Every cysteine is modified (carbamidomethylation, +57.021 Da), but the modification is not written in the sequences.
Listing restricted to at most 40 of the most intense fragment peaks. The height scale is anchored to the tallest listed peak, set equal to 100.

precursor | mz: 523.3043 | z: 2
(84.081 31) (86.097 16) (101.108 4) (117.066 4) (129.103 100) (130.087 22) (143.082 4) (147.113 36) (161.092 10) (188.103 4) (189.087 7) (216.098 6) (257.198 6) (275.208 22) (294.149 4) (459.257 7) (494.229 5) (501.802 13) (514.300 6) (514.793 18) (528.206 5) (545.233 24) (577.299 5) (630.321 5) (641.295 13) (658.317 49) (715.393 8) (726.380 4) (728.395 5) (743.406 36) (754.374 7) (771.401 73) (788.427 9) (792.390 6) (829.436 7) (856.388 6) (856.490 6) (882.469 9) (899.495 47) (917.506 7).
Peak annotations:
- a2, 129.103
- b7, 771.401
- b6, 658.317
- b8, 899.495
- a7, 743.406
- y1, 147.113
- immonium K-NH3, 84.081
- b5, 545.233
- y1-NH3, 130.087
- y2, 275.208
- p-NH3²⁺, 514.793
- immonium L/I, 86.097
- b8-NH3, 882.469
- p-H2O²⁺, 514.300
- y2-H2O, 257.198
- a6, 630.321
- immonium K, 101.108
Proposed peptide: GVGEW[+15.9949]LIKK [probable]
Chemical formula: C49H80N12O13
Calculated mass: 1044.5968 Da
Precursor error: -2.6 ppm
Intensity explained: 77%
Cleavages seen: 4 of 8
Measured neutral mass: 1044.594 Da
Residues whose order the peaks leave open: G1-W5

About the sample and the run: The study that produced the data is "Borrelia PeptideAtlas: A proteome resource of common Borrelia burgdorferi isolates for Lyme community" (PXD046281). The biological material was derived from Borreliella burgdorferi. Experimental condition: run type: fraction series; strain: B31-5A4; extract: total proteome, high pH reversed-phase fractionation; fraction: fraction 8.